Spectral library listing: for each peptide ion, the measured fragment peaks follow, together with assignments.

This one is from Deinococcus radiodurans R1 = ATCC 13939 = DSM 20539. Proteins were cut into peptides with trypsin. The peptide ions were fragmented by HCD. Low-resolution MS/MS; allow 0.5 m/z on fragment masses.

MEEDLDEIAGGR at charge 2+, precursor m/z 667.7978
{169.13, 236}
{175.16, 357} "y_1"
{185.33, 506}
{201.10, 232}
{213.31, 238}
{233.16, 511} "a_2"
{244.24, 236}
{245.25, 379}
{261.19, 720} "b_2"
{272.42, 236}
{289.23, 379} "y_3"
{310.17, 294}
{341.15, 360}
{350.07, 238}
{355.25, 295}
{359.14, 391} "y_7++"
{360.33, 694} "y_4"
{374.10, 269}
{383.25, 438}
{423.42, 241}
{431.27, 568}
{432.03, 302}
{462.24, 236}
{473.39, 326} "y_5"
{505.29, 476} "b_4"
{538.12, 348} "y_10++"
{602.49, 293} "y_6 or y_11++"
{651.59, 419}
{700.35, 261} "y_7-NH3"
{717.44, 1000} "y_7"
{718.55, 243} "y_7 iso1"
{764.49, 244}
{830.61, 295} "y_8"
{861.63, 348}
{862.59, 275}
{877.60, 269}
{945.52, 495} "y_9"
{963.64, 230}
{1074.74, 521} "y_10"
{1075.67, 286} "y_10 iso1"
How sure: 99%

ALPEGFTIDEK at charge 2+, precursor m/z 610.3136
{120.15, 81} "immonium F"
{129.21, 99} "y_1-H2O"
{136.18, 82}
{147.23, 81} "y_1"
{157.20, 522} "a_2"
{175.10, 75}
{185.16, 192} "b_2"
{199.19, 316}
{227.18, 306}
{258.22, 95} "y_2-H2O"
{276.19, 304} "y_2"
{284.25, 98}
{330.22, 67}
{355.20, 189}
{391.23, 91} "y_3"
{410.32, 155}
{431.27, 96}
{504.33, 72} "y_4"
{518.41, 1000} "y_9++"
{532.38, 76}
{546.34, 50}
{574.39, 54}
{593.41, 54}
{605.42, 176} "y_5"
{627.45, 69}
{645.38, 54}
{733.52, 62}
{734.47, 76} "y_6-H2O"
{755.52, 97}
{760.52, 268}
{761.51, 55}
{768.23, 56}
{809.55, 593} "y_7"
{810.48, 59} "y_7 iso1"
{849.46, 95}
{920.63, 53} "y_8-H2O"
{938.62, 399} "y_8"
{939.64, 110} "y_8 iso1"
{1035.69, 528} "y_9"
{1036.75, 114} "y_9 iso1"
How sure: 99%